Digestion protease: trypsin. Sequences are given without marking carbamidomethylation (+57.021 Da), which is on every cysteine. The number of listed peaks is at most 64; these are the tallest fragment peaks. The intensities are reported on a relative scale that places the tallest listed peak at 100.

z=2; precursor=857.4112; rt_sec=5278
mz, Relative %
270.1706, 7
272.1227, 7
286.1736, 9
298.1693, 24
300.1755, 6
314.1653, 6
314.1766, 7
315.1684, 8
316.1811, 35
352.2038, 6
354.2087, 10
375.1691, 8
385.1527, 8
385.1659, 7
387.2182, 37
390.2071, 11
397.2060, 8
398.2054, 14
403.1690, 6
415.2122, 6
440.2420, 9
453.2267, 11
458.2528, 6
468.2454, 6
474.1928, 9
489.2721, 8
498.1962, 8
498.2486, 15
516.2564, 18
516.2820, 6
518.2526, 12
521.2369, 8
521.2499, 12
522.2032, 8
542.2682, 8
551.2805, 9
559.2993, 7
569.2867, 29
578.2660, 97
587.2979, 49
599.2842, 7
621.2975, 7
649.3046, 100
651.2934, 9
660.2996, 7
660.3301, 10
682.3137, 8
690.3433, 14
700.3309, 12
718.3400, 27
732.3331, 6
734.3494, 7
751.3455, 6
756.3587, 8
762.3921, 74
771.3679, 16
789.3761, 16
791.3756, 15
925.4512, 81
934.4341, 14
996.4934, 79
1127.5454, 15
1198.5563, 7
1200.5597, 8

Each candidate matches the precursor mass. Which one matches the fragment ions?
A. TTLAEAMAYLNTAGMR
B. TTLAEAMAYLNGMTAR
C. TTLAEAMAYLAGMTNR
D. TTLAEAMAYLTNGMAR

TTLAEAMAYLAGMTNR, labeled C.

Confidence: 0.99
Annotation:
mz,ion
390.2071,y3
521.2499,y4
578.2660,y5
649.3046,y6
762.3921,y7
925.4512,y8
996.4934,y9
1127.5454,y10
1198.5563,y11
756.3587,y14(2+)
316.1811,b3
387.2182,b4
516.2564,b5
587.2979,b6
718.3400,b7
789.3761,b8
298.1693,b3-H2O
498.2486,b5-H2O
569.2867,b6-H2O
700.3309,b7-H2O
771.3679,b8-H2O
934.4341,b9-H2O
690.3433,a7
272.1227,int AEA
286.1736,int TLA